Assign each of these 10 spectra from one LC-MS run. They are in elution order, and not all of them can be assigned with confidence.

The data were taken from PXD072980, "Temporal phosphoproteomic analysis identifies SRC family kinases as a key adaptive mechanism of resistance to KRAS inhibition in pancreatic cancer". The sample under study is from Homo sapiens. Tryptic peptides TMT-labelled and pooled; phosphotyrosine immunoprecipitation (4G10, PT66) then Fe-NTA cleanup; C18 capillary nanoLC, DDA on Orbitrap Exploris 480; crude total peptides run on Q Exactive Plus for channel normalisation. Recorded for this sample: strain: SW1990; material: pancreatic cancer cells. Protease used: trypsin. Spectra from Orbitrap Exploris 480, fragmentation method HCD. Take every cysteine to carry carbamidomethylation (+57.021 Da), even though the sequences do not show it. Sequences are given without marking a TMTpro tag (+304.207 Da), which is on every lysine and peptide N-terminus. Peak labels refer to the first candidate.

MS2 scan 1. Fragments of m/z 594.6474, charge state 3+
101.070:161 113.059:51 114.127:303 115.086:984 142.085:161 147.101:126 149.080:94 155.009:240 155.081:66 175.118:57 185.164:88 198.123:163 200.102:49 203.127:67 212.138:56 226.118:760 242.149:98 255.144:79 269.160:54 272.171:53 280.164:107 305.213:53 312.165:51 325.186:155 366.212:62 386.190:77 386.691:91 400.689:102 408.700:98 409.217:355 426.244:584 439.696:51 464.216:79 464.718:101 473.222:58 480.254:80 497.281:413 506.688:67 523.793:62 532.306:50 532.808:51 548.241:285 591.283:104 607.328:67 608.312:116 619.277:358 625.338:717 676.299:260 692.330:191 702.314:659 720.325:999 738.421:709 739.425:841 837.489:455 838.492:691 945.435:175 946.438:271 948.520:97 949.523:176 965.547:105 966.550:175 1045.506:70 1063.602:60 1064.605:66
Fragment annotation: y1 +R = 175.118, y2 +P = 272.171, y4 +PG = 426.244, y5 +A = 497.281, y6 +Q = 625.338, y7 +I = 738.421, y8 +V = 837.489, y9 +Q = 965.547, b1 +Y[Phospho] = 548.241, b2 +A = 619.277, b3 +T = 720.325, b5 +PQ = 945.435, y2-17 = 255.144, y3-17 = 312.165, y4-17 = 409.217, y5-17 = 480.254, y6-17 = 608.312, y9-17 = 948.520, b3-18 = 702.314, a2 = 591.283, a3 = 692.330, int. PG = 155.081, int. PQ-28 = 198.123, int. QA = 200.102, int. PQ = 226.118, int. IQ = 242.149, int. PQV = 325.186, imm Q = 101.070, cleaved tag = 305.213
Ranked matches:
#1 Y[Phospho]ATPQVIQAPGPR [firm]
Calculated mass: 1780.9198 Da
Bond coverage: 11 of 12
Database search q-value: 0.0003
Source protein: Activated CDC42 kinase 1 (TNK2, Q07912)
Protein positions: 827-839

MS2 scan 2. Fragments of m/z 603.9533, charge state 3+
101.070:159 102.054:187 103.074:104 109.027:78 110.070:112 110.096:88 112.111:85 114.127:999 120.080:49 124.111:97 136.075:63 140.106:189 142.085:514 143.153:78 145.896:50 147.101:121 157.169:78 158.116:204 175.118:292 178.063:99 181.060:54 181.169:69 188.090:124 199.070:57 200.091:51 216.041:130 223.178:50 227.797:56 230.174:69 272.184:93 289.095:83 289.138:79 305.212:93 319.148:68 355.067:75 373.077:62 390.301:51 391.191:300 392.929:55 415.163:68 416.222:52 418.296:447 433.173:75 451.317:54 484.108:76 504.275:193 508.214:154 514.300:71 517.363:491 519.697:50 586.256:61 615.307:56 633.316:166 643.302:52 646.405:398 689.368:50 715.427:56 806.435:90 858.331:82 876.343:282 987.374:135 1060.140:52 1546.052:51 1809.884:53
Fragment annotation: y1 +R = 175.118, y3 +TD = 391.191, y4 +L = 504.275, y5 +E = 633.316, y6 +Y[Phospho] = 876.343, b1 +L = 418.296, b2 +V = 517.363, b3 +E = 646.405, b4 +C = 806.435, y5-18 = 615.307, y6-18 = 858.331, y7-17 = 987.374, a1 = 390.301, imm Q = 101.070, imm E = 102.054, imm Y = 136.075, imm Y(ph) = 216.041, cleaved tag = 305.212
Ranked matches:
#1 LVECQY[Phospho]ELTDR [firm]
Calculated mass: 1808.8341 Da
Bond coverage: 9 of 10
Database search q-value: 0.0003
Source protein: ARF GTPase-activating protein GIT1 (GIT1, Q9Y2X7)
Protein positions: 219-229

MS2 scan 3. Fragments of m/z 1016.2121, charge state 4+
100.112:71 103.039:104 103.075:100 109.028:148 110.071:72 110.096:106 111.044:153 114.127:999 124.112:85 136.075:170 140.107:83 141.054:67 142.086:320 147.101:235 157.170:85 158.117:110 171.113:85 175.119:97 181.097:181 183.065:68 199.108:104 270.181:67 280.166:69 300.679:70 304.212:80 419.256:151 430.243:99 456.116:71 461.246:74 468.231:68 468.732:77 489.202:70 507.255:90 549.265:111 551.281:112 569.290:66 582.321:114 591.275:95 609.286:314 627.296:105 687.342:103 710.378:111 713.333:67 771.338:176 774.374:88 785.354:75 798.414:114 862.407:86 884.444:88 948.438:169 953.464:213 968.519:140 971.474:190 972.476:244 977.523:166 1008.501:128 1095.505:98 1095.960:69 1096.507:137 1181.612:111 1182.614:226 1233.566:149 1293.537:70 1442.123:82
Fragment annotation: y1 +R = 175.119, y4 +SQA = 461.246, y6 +PE = 687.342, y7 +S = 774.374, y9 +SS = 948.438, y10 +F = 1095.505, y15^2+ = 862.407, b1 +N = 419.256, b2 +Y = 582.321, b3 +Q = 710.378, b5 +SS = 884.444, b6 +S = 971.474, b8 +PL = 1181.612, b6-18 = 953.464, imm H = 110.071, imm Y = 136.075
Ranked matches:
#1 NYQSSSPLPTVGSSY[Phospho]SSPDYSLQHFSSSPESQAR [tentative]
#2 NYQSSSPLPTVGSSYSS[Phospho]PDYSLQHFSSSPESQAR [speculative]
#3 NYQSSSPLPTVGSSYSSPDY[Phospho]SLQHFSSSPESQAR [speculative]
#4 NYQSSSPLPT[Phospho]VGSSYSSPDYSLQHFSSSPESQAR [speculative]

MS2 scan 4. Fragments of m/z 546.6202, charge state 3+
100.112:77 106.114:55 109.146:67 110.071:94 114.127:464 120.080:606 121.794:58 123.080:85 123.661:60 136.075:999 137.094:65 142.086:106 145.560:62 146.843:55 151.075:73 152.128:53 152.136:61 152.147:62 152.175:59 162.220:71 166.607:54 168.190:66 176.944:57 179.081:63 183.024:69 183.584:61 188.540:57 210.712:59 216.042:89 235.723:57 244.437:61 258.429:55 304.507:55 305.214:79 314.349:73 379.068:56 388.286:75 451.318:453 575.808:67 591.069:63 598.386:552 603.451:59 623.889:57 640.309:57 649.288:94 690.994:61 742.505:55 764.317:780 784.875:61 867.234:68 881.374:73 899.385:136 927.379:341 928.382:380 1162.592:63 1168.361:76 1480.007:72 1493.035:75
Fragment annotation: y1 +K = 451.318, y2 +F = 598.386, b2 +TY[Phospho] = 649.288, b3 +D = 764.317, b4 +Y = 927.379, a4 = 899.385, imm F = 120.080, imm Y = 136.075, imm Y(ph) = 216.042, cleaved tag = 305.214, b4 isotope = 928.382
Ranked matches:
#1 TY[Phospho]DYLFK [firm]
Calculated mass: 1636.8399 Da
Bond coverage: 5 of 6

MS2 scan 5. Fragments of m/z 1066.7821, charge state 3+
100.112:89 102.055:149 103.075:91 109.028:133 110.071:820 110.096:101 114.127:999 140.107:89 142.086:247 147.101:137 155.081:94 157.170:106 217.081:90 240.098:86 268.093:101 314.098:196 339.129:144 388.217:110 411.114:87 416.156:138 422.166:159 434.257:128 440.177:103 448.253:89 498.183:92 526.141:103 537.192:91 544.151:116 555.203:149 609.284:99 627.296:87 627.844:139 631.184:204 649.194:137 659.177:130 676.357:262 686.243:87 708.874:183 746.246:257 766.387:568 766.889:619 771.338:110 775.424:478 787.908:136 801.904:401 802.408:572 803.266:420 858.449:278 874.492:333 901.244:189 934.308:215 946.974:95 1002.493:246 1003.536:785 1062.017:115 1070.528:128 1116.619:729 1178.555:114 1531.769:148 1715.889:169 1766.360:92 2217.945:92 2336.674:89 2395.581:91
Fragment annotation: y8 = 901.244, b1 +E = 434.257, b3 +NQ = 676.357, b4 +V = 775.424, b5 +V = 874.492, b6 +E = 1003.536, b7 +L = 1116.619, b9^2+ +HY = 708.874, b10 +D = 1531.769, b10^2+ = 766.387, b11^2+ +A = 801.904, b12 +I = 1715.889, b12^2+ = 858.449, b14^2+ +CQ = 1002.493, y6-98 = 649.194, y7-98 = 746.246, y8-98 = 803.266, y9-98 = 934.308, int. GP = 155.081, int. HYD = 416.156, imm E = 102.055, imm H = 110.071, b10^2+ isotope = 766.889, b11^2+ isotope = 802.408
Ranked matches:
#1 ENQVVELHYDAICQYMGPSDT[Phospho]DDD [tentative]
#2 ENQVVELHYDAICQYMGPS[Phospho]DTDDD [tentative]
Source protein: G-patch domain and KOW motifs-containing protein (GPKOW, Q92917)
Protein positions: 453-476

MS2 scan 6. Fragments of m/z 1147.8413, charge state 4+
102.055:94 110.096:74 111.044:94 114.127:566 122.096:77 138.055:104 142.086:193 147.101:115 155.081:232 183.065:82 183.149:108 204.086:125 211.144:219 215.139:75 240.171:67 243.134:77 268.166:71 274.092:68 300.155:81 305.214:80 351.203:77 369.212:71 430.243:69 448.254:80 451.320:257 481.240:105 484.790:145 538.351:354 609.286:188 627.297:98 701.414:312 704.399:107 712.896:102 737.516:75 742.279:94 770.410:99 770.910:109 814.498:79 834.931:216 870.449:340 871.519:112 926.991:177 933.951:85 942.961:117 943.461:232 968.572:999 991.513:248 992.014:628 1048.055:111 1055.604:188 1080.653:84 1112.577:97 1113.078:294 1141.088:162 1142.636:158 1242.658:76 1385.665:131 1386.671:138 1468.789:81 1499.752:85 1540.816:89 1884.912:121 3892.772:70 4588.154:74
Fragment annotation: y1 +K = 451.320, y2 +S = 538.351, y3 +Y = 701.414, y4 +L = 814.498, y5 +G = 871.519, y6 +P = 968.572, y6^2+ = 484.790, y7 +S = 1055.604, y8 +S = 1142.636, y9 +Y[Phospho] = 1385.665, b1 +K = 737.516, b4 +LDD = 1080.653, b7^2+ +QSE = 712.896, b8^2+ +D = 770.410, b9^2+ +E = 834.931, b10^2+ +A = 870.449, b11^2+ +L = 926.991, b12^2+ +E = 991.513, b13^2+ +L = 1048.055, b14^2+ +E = 1112.577, b15^2+ +G = 1141.088, y15-17^2+ = 933.951, int. GP = 155.081, int. PL-28 = 183.149, int. PL = 211.144, int. IT = 215.139, int. LE = 243.134, int. GPL = 268.166, int. LEG = 300.155, int. ITPG = 369.212, imm E = 102.055, cleaved tag = 305.214, b8^2+ isotope = 770.910, y9 isotope = 1386.671
Ranked matches:
#1 KLDDQSEDEALELEGPLITPGSGSIY[Phospho]SSPGLYSK [firm]
Calculated mass: 4587.3343 Da
Bond coverage: 20 of 33
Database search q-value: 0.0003
Source protein: Fermitin family homolog 2 (FERMT2, Q96AC1)
Protein positions: 154-187

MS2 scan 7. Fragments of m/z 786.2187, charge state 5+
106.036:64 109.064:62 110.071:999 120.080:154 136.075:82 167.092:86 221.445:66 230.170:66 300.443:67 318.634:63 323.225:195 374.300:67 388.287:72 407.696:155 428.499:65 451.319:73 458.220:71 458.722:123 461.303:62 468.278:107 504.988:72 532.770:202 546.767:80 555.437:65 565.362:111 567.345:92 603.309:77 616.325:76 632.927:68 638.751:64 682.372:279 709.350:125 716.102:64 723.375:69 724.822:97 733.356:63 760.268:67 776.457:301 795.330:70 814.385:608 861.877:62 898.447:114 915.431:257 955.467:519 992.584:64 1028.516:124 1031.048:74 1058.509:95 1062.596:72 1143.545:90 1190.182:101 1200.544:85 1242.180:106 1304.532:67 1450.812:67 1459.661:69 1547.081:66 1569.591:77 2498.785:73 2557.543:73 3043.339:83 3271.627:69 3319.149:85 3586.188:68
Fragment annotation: y1 +K = 451.319, y2 +N = 565.362, y4 +PN = 776.457, b1 +Y = 468.278, b2 +V = 567.345, b3 +D = 682.372, b5 +SE = 898.447, b6 +G = 955.467, b7^2+ +H = 546.767, b8^2+ +L = 603.309, b9^2+ +Y[Phospho] = 724.822, imm H = 110.071, imm Y = 136.075
Ranked matches:
#1 YVDSEGHLY[Phospho]TVPIREQGNIYKPNNK [fair]
#2 YVDSEGHLYTVPIREQGNIY[Phospho]KPNNK [speculative]
Source protein: Caveolin-1 (CAV1, Q03135)
Protein positions: 6-30

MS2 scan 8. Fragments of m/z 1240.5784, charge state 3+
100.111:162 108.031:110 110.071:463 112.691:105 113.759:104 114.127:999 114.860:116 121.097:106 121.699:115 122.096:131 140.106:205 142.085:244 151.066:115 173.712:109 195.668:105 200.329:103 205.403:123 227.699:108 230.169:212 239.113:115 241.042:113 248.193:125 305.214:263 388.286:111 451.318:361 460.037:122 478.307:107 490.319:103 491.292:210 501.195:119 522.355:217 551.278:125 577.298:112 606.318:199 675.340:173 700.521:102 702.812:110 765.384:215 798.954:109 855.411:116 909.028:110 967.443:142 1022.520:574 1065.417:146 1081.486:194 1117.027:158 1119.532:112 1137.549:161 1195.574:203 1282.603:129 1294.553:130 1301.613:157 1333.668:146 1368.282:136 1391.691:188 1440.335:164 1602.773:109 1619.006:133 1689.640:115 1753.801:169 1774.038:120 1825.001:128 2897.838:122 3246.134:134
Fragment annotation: y1 +K = 451.318, y2 +A = 522.355, y3 +Y[Phospho] = 765.384, y6 +GSL = 1022.520, y7 +D = 1137.549, y9 +PV = 1333.668, b1 +W = 491.292, b2 +D = 606.318, b5 +S[Phospho]YE = 1065.417, y7-18 = 1119.532, y12-17 = 1602.773, b3-98 = 675.340, b5-98 = 967.443, b6-98 = 1081.486, imm H = 110.071, cleaved tag = 305.214
Ranked matches:
#1 WDS[Phospho]YENLSADGEVLHTQGPVDGSLY[Phospho]AK [good]
Calculated mass: 3718.7090 Da
Bond coverage: 9 of 26
Source protein: Tensin-3 (TNS3, Q68CZ2)
Protein positions: 330-356

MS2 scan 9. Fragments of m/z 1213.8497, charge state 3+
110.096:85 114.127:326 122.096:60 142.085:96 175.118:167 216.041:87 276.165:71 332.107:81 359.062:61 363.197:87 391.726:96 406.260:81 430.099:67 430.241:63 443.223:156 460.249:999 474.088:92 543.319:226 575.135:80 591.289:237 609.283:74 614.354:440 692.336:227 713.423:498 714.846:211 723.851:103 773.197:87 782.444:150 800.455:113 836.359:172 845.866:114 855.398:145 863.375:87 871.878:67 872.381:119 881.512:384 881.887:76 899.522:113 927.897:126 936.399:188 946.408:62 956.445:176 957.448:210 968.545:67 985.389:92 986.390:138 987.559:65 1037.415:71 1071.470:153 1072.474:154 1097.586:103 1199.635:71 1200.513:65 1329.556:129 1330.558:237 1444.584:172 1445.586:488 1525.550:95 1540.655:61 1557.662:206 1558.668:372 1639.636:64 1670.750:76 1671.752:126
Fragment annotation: y1 +R = 175.118, y2 +T = 276.165, y3 +S = 363.197, y4 +P = 460.249, y5 +M = 591.289, y6 +T = 692.336, y7 +Y = 855.398, y8 +T = 956.445, y9 +D = 1071.470, y10 +E = 1200.513, y11 +E = 1329.556, y12 +D = 1444.584, y13 +I = 1557.662, y14 +I = 1670.750, b1 +T = 406.260, b2 +H = 543.319, b3 +A = 614.354, b4 +V = 713.423, b5 +S = 800.455, b6 +V = 899.522, b14^2+ = 985.389, y4-17 = 443.223, b5-18 = 782.444, b5-18^2+ = 391.726, b6-18 = 881.512, b7-98 = 968.545, b8-98 = 1097.586, b11-98^2+ = 714.846, b12-98^2+ = 836.359, b13-98^2+ = 871.878, b14-98^2+ = 936.399, int. TDD = 332.107, int. DY[Phospho] = 359.062, int. DY[Phospho]A = 430.099, int. DDY[Phospho] = 474.088, int. TDDY[Phospho] = 575.135, imm Y(ph) = 216.041, b13-98^2+ isotope = 872.381, y8 isotope = 957.448, y9 isotope = 1072.474, y13 isotope = 1558.668, y14 isotope = 1671.752
Ranked matches:
#1 THAVSVS[Phospho]ETDDY[Phospho]AEIIDEEDTYTMPSTR [tentative]
#2 THAVSVSET[Phospho]DDY[Phospho]AEIIDEEDTYTMPSTR [speculative]
Source protein: Focal adhesion kinase 1 (PTK2, Q05397)
Protein positions: 386-413

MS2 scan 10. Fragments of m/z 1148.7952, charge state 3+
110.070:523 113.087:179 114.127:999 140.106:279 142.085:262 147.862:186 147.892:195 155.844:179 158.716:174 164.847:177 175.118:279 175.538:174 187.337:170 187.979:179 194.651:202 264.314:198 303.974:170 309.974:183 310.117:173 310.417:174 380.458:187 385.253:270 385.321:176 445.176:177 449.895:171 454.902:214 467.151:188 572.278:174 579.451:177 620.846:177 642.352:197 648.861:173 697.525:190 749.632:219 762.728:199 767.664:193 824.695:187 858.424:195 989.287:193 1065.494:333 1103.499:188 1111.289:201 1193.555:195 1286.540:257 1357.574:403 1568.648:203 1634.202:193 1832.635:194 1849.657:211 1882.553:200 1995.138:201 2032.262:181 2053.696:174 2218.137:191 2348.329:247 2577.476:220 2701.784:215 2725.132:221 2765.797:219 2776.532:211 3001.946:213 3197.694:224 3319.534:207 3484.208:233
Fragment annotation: y1 +R = 175.118, y3 +PL = 385.253, y5 +QE = 642.352, y7 +TD = 858.424, b7 = 1065.494, b8 +Q = 1193.555, y11-98 = 1286.540, y12-98 = 1357.574, imm H = 110.070
Ranked matches:
#1 SQSDLDDQHDY[Phospho]DSVAS[Phospho]DEDTDQEPLR [fair]
#2 SQSDLDDQHDYDS[Phospho]VAS[Phospho]DEDTDQEPLR [speculative]
Source protein: ARF GTPase-activating protein GIT1 (GIT1, Q9Y2X7)
Protein positions: 373-398